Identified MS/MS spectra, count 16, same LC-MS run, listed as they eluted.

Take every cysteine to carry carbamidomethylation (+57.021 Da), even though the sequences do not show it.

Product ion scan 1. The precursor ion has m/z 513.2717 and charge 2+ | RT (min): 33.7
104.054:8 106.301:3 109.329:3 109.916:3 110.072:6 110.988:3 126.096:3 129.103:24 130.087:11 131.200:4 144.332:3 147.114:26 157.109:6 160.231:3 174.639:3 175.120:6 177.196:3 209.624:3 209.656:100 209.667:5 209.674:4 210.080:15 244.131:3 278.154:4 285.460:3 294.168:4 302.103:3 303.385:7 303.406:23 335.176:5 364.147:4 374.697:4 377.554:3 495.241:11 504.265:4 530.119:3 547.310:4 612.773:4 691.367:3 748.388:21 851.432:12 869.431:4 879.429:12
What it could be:
  RHGPVGSGMK | 99%
Molecular formula: C42H72N16O12S
Order not fixed by the main ion series: G3-V5, G6-S7
Peak assignments: 104.05 immonium M; 110.07 immonium H; 129.10 y1-H2O; 130.09 y1-NH3; 147.11 y1; 244.13 int VGS; 278.15 y2; 294.17 b2; 335.18 y3; 374.70 b8²⁺; 504.27 prec-H2O²⁺; 547.31 b5; 691.37 b7; 748.39 b8; 851.43 a9; 869.43 y9; 879.43 b9

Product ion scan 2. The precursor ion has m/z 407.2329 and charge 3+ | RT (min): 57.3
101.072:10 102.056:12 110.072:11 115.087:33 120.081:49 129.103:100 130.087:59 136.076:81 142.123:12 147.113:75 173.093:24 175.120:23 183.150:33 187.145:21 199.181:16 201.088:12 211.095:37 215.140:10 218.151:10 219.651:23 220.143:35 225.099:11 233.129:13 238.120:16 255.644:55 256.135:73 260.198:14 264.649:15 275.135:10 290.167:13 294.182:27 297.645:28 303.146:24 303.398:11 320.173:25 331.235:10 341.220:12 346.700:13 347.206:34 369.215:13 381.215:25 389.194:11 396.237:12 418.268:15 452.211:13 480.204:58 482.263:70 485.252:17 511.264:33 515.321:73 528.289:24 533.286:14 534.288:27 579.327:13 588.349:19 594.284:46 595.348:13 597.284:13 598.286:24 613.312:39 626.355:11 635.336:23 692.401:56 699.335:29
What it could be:
  QKRDPITSFK | 99%
Molecular formula: C54H90N16O16
Order not fixed by the main ion series: Q1-D4
Peak assignments: 101.07 a1; 120.08 immonium F; 129.10 y1-H2O; 130.09 y1-NH3; 147.11 y1; 255.64 b4-H2O²⁺; 256.14 b4-NH3²⁺; 264.65 b4²⁺; 294.18 y2; 346.70 y6²⁺; 381.22 y3; 396.24 b3-NH3; 482.26 y4; 511.26 b4-NH3; 528.29 b4; 595.35 y5; 692.40 y6

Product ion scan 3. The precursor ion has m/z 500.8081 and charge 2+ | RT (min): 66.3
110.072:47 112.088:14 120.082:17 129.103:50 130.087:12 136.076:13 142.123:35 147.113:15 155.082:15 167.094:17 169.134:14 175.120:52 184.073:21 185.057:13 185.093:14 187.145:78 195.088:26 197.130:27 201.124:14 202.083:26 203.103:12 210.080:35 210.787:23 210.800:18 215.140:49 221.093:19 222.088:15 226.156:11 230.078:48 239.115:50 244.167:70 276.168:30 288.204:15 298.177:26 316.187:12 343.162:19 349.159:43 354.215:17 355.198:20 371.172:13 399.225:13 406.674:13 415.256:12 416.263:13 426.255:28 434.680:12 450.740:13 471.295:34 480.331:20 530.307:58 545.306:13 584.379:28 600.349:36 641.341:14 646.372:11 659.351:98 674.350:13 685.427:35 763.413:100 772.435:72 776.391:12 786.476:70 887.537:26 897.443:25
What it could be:
  ITTTIVQPK | 99%
Molecular formula: C45H81N11O14
Order not fixed by the main ion series: I1-T2, V6-Q7
Peak assignments: 129.10 y1-H2O; 130.09 y1-NH3; 147.11 y1; 187.15 a2; 197.13 b2-H2O; 215.14 b2; 226.16 y2-H2O; 244.17 y2; 298.18 b3-H2O; 316.19 b3; 354.22 y3-H2O; 355.20 y3-NH3; 399.23 b4-H2O; 415.26 int TTIV; 471.30 y4; 584.38 y5; 685.43 y6; 786.48 y7

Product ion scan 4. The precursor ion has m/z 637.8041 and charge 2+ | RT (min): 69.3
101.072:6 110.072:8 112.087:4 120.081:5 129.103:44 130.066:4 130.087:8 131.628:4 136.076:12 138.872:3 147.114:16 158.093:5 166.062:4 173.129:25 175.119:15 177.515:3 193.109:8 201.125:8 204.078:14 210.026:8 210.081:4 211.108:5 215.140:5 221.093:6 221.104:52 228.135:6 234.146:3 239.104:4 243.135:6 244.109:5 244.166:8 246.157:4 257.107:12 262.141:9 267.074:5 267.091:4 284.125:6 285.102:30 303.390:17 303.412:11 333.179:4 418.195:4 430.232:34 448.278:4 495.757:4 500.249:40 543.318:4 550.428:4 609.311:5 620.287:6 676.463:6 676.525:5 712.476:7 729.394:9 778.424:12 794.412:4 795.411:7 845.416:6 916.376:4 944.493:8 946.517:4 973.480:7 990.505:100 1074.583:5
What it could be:
  M[Oxidation]HPDNTFGLAR | 98%
Molecular formula: C54H83N17O17S
Order not fixed by the main ion series: M1-H2, P3-D4, N5-G8
Peak assignments: 110.07 immonium H; 112.09 immonium R-NH3; 120.08 immonium F; 158.09 y1-NH3; 175.12 y1; 221.10 b2-CH4SO; 246.16 y2; 257.11 a2; 267.09 b2-H2O; 285.10 b2; 495.76 y9²⁺; 778.42 y7; 916.38 b8; 973.48 y9-NH3; 990.51 y9

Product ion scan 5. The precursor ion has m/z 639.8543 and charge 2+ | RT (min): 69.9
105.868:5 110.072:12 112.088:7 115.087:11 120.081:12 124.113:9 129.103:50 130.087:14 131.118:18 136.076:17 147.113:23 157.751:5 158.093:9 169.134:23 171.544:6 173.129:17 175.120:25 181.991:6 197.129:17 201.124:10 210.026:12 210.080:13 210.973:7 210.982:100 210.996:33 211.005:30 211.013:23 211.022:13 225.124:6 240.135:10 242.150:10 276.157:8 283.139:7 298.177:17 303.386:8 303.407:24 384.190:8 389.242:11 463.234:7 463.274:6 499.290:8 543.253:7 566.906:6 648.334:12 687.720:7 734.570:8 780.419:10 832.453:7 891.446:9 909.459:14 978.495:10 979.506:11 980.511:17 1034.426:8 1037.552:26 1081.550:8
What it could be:
  LQKEYEVLEK | 99%
Molecular formula: C58H95N13O19
Order not fixed by the main ion series: L1-Q2, Y5-V7
Peak assignments: 129.10 y1-H2O; 130.09 y1-NH3; 136.08 immonium Y; 147.11 y1; 225.12 b2-NH3; 242.15 b2; 276.16 y2; 389.24 y3; 499.29 b4; 780.42 y6; 891.45 y7-H2O; 909.46 y7; 1037.55 y8

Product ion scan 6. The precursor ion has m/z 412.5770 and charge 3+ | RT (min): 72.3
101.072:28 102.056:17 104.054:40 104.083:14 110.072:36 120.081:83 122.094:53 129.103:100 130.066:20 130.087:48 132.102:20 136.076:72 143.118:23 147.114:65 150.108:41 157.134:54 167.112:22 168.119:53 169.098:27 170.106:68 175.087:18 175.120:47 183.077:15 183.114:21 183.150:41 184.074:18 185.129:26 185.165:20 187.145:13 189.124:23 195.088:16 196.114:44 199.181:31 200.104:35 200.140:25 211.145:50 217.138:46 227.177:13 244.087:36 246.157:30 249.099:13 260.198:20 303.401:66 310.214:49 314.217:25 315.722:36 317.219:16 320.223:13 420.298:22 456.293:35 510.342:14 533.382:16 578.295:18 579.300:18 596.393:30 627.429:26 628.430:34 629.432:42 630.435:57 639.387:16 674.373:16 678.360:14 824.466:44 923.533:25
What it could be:
  LAQVGQEHLLK | 99%
Molecular formula: C55H94N16O16
Order not fixed by the main ion series: L1-A2, G5-Q6
Peak assignments: 101.07 immonium Q; 102.06 immonium E; 110.07 immonium H; 129.10 y1-H2O; 130.09 y1-NH3; 147.11 y1; 157.13 a2; 185.13 b2; 187.15 y3²⁺; 260.20 y2; 510.34 y4; 639.39 y5; 824.47 y7; 923.53 y8

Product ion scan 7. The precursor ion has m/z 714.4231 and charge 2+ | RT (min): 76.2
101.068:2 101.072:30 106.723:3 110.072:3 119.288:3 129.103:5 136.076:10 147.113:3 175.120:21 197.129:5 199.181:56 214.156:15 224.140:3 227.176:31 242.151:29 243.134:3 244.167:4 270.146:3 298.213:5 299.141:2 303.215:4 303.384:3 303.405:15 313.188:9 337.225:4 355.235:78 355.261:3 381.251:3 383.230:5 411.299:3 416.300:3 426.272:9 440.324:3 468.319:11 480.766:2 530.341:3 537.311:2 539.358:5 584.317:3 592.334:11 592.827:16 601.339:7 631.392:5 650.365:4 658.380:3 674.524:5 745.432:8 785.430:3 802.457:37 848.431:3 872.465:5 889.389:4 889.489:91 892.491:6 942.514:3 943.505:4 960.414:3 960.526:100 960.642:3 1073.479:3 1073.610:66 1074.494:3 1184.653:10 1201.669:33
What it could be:
  LIQLASGNTNLKR | 99%
Molecular formula: C61H110N20O19
Order not fixed by the main ion series: none
Peak assignments: 101.07 immonium Q; 175.12 y1; 199.18 a2; 214.16 int IQ-CO; 227.18 b2; 242.15 int IQ; 303.22 y2; 313.19 int QLA; 337.23 b3-H2O; 355.24 b3; 416.30 y3; 426.27 int IQLA; 440.32 a4; 468.32 b4; 480.77 y9²⁺; 530.34 y4; 537.31 y10²⁺; 539.36 b5; 592.33 y11-H2O²⁺; 592.83 y11-NH3²⁺; 601.34 y11²⁺; 631.39 y5; 745.43 y6; 785.43 y7-NH3; 802.46 y7; 872.47 y8-NH3; 889.49 y8; 942.51 y9-H2O; 943.51 y9-NH3; 960.53 y9; 1073.61 y10; 1184.65 y11-NH3; 1201.67 y11

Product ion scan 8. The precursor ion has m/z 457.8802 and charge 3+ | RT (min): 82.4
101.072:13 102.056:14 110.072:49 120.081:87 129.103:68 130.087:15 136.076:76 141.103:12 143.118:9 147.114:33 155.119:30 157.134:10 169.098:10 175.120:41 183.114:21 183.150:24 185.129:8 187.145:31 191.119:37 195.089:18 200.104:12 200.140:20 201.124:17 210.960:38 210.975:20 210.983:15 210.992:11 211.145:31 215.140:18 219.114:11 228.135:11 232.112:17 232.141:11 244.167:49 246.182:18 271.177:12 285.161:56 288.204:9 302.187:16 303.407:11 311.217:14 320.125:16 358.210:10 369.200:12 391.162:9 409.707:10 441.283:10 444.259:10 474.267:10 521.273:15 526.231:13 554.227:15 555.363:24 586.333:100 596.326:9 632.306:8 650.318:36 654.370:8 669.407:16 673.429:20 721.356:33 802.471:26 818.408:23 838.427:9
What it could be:
  AFGDYPAEYNPK | 99%
Molecular formula: C64H86N14O20
Order not fixed by the main ion series: A1-F2, G3-D4
Peak assignments: 102.06 immonium E; 120.08 immonium F; 129.10 y1-H2O; 130.09 y1-NH3; 136.08 immonium Y; 147.11 y1; 191.12 a2; 219.11 b2; 244.17 y2; 320.13 int FGD; 358.21 y3; 391.16 b4; 409.71 y7²⁺; 521.27 y4; 526.23 a5; 554.23 b5; 632.31 y5-H2O; 650.32 y5; 721.36 y6; 818.41 y7

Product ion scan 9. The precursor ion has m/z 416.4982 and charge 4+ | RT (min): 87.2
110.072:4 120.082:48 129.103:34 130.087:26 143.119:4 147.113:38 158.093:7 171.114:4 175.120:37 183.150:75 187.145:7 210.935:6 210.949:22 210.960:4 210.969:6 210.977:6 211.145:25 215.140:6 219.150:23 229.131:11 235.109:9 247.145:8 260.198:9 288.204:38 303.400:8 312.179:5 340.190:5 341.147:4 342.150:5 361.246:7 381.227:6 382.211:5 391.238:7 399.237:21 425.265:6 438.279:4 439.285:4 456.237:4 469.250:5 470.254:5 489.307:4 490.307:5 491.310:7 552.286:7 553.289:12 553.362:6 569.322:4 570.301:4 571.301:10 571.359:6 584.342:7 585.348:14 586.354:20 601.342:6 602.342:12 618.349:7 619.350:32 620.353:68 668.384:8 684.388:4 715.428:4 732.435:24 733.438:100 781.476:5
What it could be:
  KPINTNTLLDKLHR | 90%
Molecular formula: C73H127N23O21
Order not fixed by the main ion series: K1-N6, T7-L8, L9-D10
Peak assignments: 110.07 immonium H; 158.09 y1-NH3; 175.12 y1; 312.18 y2; 391.24 y6²⁺; 425.27 y3; 489.31 y8-H2O²⁺; 553.36 y4; 668.38 b6; 781.48 y6

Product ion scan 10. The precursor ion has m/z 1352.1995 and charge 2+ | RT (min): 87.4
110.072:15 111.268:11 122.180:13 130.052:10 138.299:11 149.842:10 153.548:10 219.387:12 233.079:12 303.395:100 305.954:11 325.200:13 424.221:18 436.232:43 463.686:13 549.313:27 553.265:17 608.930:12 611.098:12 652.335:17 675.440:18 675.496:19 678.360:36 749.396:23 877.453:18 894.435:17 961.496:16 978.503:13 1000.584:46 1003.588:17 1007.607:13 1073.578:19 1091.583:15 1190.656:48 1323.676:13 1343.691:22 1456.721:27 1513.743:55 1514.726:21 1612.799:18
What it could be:
  IGHQLEAQTLVGPVHTQQNVENYK | 99%
Molecular formula: C118H187N35O38
Order not fixed by the main ion series: I1-Q4, P13-Q17, Q18-N19, N22-K24
Peak assignments: 110.07 immonium H; 424.22 y3; 436.23 b4; 549.31 b5; 553.27 y4; 652.34 y5; 678.36 b6; 749.40 b7; 877.45 b8; 894.44 y7; 978.50 b9; 1073.58 b10-H2O; 1091.58 b10; 1190.66 b11; 1343.69 prec-NH3²⁺; 1456.72 y12; 1513.74 y13; 1612.80 y14

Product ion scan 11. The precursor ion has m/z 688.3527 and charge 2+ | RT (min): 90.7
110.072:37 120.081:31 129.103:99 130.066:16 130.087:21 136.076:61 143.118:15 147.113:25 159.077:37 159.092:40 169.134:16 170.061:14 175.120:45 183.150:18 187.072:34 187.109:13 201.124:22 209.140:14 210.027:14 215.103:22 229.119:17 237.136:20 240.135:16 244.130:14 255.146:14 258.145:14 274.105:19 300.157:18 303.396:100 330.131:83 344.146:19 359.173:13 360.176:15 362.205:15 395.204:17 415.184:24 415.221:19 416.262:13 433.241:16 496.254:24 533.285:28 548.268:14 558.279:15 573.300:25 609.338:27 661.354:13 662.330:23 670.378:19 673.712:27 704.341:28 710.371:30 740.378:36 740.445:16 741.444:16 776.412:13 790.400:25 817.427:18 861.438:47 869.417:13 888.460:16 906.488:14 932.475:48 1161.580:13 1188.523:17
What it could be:
  SGELTAIMGPSGAGK | 90%
Molecular formula: C57H98N16O21S
Order not fixed by the main ion series: S1-E3, L4-T5, G9-G14
Peak assignments: 129.10 y1-H2O; 130.09 y1-NH3; 147.11 y1; 187.11 y2-NH3; 258.15 y3-NH3; 274.11 b3; 573.30 y7; 704.34 y8; 817.43 y9; 888.46 y10
Looks chimeric with: VDDLAAELDASQK [z=2] - 215.10 b2; 330.13 b3; 362.21 y3; 433.24 y4; 548.27 y5; 661.35 y6; 790.40 y7; 861.44 y8; 932.48 y9

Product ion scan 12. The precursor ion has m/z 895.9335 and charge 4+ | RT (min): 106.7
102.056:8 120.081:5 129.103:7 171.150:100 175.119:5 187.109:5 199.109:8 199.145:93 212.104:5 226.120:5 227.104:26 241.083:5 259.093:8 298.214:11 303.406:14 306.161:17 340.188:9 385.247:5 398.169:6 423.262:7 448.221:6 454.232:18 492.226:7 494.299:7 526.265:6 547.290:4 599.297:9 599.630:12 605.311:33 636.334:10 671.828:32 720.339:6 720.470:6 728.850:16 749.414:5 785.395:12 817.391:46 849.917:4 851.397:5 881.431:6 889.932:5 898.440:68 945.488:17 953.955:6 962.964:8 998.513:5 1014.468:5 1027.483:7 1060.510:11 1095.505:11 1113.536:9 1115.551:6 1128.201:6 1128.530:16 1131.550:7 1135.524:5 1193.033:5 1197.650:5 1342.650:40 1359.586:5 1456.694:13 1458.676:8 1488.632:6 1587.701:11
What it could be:
  VVVSFNVNHTVDSEEEPEINPNADKPDLGEMR | 99%
Molecular formula: C152H238N42O56S
Order not fixed by the main ion series: F5-V11, S13-E14, P21-N22, G29-E30
Peak assignments: 102.06 immonium E; 120.08 immonium F; 171.15 a2; 175.12 y1; 187.11 int VS; 199.11 int EP-CO; 199.15 b2; 212.10 int NP; 227.10 int EP; 241.08 int EE-H2O; 259.09 int EE; 298.21 b3; 306.16 y2; 340.19 int PEI; 385.25 b4; 398.17 int PNAD; 448.22 y12³⁺; 454.23 int PEIN; 492.23 y4; 526.27 int PNADK; 599.30 y16³⁺; 599.63 y16³⁺ isotope; 605.31 y5; 671.83 y12²⁺; 720.34 y6; 728.85 y13²⁺; 785.40 y14²⁺; 817.39 y7; 849.92 y15²⁺; 889.93 y16-NH3²⁺; 898.44 y16²⁺; 945.49 y8; 953.96 y17-H2O²⁺; 962.96 y17²⁺; 1027.48 y18²⁺; 1060.51 y9; 1113.54 y10-H2O; 1128.20 y30³⁺; 1128.53 y30³⁺ isotope; 1131.55 y10; 1135.52 y20²⁺; 1193.03 y21²⁺; 1342.65 y12; 1456.69 y13

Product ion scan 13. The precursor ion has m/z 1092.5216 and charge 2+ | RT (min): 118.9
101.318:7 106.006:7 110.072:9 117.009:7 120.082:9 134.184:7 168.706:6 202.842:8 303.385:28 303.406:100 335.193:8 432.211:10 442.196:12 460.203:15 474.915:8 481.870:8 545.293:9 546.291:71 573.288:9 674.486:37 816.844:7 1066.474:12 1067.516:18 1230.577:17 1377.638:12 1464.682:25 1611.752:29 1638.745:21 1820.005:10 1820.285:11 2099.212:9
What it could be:
  ISSDGIFSFYSYRDPNSTK | 90%
Molecular formula: C98H142N24O33
Order not fixed by the main ion series: I1-G5, S11-D14, P15-N16, S17-K19
Peak assignments: 120.08 immonium F; 335.19 y3; 432.21 y4-NH3; 442.20 b5-H2O; 460.20 b5; 545.29 a6; 546.29 y5; 573.29 b6; 1067.52 y9; 1230.58 y10; 1377.64 y11; 1464.68 y12; 1611.75 y13; 1638.75 b14

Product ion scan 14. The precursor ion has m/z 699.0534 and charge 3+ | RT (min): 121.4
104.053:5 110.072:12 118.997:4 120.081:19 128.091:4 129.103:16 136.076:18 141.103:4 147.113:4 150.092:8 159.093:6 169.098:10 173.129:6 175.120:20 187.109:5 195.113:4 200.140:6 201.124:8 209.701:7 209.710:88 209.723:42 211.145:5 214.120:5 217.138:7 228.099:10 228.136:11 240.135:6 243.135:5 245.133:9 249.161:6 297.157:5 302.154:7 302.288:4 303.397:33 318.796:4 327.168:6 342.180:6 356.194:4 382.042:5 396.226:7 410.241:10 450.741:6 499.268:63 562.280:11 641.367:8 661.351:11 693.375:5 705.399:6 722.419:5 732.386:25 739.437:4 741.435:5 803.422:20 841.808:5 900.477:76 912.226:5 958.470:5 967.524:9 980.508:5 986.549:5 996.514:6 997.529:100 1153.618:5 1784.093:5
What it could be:
  AGVNISVVTGSLPPAAVQQMR | 99%
Molecular formula: C90H155N27O28S
Order not fixed by the main ion series: A1-V3, I5-V7, V8-L12, Q18-M20
Peak assignments: 104.05 immonium M; 141.10 int PA-CO; 169.10 int PA; 173.13 int IS-CO; 175.12 y1; 187.11 int SV; 195.11 int PP; 200.14 a3; 201.12 int IS; 211.15 int LP; 214.12 int VN; 228.14 b3; 240.14 int PAA; 342.18 b4; 356.19 int VQQ; 450.74 y8²⁺; 499.27 y9²⁺; 562.28 y4; 641.37 b7; 661.35 y5; 693.38 prec-NH3³⁺; 722.42 b8-H2O; 732.39 y6; 803.42 y7; 900.48 y8; 967.52 b11-H2O; 980.51 y9-NH3; 997.53 y9

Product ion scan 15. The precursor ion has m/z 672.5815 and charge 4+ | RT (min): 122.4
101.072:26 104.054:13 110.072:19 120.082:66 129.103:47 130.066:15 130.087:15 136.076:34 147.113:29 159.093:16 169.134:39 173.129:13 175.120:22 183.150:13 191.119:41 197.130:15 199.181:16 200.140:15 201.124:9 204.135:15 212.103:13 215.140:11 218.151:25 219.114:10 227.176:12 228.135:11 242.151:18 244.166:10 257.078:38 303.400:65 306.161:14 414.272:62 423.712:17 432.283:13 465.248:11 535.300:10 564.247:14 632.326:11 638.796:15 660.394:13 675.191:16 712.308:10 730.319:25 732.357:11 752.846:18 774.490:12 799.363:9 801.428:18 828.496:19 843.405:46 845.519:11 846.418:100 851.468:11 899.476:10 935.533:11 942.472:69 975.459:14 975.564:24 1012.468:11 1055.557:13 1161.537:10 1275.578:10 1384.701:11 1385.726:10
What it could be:
  SGSFVHDIVLQTQNWEPGKEEMR | 99%
Molecular formula: C117H179N33O38S
Order not fixed by the main ion series: S1-D7, T12-Q13, P17-K19
Peak assignments: 101.07 immonium Q; 104.05 immonium M; 110.07 immonium H; 120.08 immonium F; 159.09 immonium W; 175.12 y1; 306.16 y2; 423.71 y7²⁺; 465.25 int VHDI; 564.25 y4; 712.31 b7-H2O; 730.32 b7; 752.85 y12²⁺; 843.41 b8; 846.42 y7; 942.47 b9; 975.46 y8; 1055.56 b10; 1161.54 y9; 1275.58 y10

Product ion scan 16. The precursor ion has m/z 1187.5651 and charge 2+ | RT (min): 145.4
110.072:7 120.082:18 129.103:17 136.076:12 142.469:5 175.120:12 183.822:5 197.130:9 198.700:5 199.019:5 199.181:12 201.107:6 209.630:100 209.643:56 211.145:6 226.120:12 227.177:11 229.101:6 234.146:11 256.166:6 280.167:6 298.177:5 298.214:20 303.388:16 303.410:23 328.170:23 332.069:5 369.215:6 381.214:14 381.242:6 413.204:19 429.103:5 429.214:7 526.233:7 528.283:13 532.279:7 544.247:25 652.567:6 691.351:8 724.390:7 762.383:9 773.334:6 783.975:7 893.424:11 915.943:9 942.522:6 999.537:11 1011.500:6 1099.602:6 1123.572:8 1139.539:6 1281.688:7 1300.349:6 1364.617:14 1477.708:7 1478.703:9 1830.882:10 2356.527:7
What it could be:
  MPVTDPQQLEDNLMAYFFSK | 99%
Molecular formula: C107H160N24O33S2
Order not fixed by the main ion series: M1-P2, P6-Q8, D11-L13, S19-K20
Peak assignments: 120.08 immonium F; 129.10 y1-H2O; 136.08 immonium Y; 201.11 a2; 229.10 b2; 234.15 y2; 280.17 int PVT-H2O; 298.18 int PVT; 328.17 b3; 381.21 y3; 413.20 int PVTD; 429.21 b4; 526.23 b5-H2O; 528.28 y4; 544.25 b5; 691.35 y5; 762.38 y6; 893.42 y7; 915.94 y15²⁺; 1139.54 b10; 1364.62 y11; 1477.71 y12; 1478.70 y12 isotope; 1830.88 y15

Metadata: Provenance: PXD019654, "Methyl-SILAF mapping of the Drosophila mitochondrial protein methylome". The sample material stems from Drosophila melanogaster. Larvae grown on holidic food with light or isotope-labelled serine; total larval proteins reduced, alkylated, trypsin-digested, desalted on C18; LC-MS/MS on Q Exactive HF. Digestion was done with trypsin. Tandem mass spectra were obtained by HCD.